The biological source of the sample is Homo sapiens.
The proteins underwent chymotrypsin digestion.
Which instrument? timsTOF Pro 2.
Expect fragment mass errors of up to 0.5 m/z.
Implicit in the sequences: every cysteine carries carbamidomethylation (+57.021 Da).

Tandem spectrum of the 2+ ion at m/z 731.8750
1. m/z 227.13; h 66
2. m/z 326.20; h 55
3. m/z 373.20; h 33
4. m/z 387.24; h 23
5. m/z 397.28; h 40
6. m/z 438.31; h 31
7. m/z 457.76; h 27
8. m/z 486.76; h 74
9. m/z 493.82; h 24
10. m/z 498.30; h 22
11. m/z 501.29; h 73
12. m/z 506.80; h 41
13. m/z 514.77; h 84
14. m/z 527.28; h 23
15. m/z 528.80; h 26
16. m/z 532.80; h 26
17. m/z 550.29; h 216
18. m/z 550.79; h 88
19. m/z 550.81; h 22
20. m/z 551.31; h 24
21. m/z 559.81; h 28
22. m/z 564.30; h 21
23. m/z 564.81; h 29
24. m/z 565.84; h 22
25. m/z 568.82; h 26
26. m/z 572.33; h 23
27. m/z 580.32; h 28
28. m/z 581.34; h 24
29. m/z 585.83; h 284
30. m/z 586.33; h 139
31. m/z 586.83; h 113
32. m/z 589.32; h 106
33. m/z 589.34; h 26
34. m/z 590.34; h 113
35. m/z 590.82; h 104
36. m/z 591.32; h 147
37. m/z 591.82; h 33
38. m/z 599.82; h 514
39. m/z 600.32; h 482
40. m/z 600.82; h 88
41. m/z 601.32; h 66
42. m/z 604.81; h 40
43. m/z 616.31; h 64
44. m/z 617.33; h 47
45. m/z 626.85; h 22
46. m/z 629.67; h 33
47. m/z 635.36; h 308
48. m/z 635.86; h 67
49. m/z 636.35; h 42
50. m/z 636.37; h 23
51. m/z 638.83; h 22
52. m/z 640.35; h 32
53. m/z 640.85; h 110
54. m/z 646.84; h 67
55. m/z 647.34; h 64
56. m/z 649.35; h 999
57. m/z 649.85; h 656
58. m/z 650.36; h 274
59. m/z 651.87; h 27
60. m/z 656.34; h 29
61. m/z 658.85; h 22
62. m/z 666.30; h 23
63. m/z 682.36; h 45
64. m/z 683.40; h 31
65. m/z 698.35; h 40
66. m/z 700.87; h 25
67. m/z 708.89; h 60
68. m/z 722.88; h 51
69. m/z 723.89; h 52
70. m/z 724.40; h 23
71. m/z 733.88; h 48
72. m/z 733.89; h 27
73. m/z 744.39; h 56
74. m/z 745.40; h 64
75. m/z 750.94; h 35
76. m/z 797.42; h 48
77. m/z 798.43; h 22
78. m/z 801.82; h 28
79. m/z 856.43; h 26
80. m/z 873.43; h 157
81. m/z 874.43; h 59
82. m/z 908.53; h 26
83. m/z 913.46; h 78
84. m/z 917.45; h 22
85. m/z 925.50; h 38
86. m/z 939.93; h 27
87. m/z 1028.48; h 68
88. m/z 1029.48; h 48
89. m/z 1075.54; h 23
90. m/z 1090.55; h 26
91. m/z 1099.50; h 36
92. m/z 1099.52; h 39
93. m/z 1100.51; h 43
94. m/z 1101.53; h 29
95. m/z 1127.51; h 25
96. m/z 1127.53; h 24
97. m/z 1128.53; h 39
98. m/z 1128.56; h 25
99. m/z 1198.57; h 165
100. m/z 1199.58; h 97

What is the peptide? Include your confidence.
VADSKDKEPEVVF
Conf.: 0.99

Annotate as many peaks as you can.
590.34 y5, 1090.55 y9, 589.32 y10^2+, 373.20 b4, 501.29 b5, 616.31 b6, 744.39 b7, 873.43 b8, 1099.52 b10, 550.29 b10^2+, 1198.57 b11, 599.82 b11^2+, 649.35 b12^2+, 572.33 y5-H2O, 856.43 b8-NH3, 590.82 b11-H2O^2+, 874.43 b8 13C, 1199.58 b11 13C